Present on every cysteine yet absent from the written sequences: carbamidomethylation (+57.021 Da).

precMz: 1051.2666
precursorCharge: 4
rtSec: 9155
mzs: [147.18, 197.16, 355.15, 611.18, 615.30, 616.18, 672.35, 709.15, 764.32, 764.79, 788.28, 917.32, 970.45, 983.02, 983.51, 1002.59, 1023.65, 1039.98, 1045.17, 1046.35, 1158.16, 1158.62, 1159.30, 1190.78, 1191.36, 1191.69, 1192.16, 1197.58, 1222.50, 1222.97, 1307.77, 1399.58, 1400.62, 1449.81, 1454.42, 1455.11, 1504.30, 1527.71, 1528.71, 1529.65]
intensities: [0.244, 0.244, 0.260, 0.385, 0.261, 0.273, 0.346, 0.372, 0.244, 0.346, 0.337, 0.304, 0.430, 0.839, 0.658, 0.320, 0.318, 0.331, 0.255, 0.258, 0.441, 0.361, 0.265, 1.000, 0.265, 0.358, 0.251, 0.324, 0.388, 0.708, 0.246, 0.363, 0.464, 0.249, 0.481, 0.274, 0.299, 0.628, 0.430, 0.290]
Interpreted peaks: no ion series assigned
Plausible peptides: no confident match

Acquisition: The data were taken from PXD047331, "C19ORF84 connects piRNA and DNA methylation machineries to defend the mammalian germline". This one is from Mus musculus. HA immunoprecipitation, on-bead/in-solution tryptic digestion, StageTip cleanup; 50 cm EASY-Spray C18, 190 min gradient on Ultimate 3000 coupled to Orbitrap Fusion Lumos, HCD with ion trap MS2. Enzyme: trypsin. The instrument was Orbitrap Fusion Lumos, and the fragmentation method was HCD. Fragment tolerance: 0.5 m/z.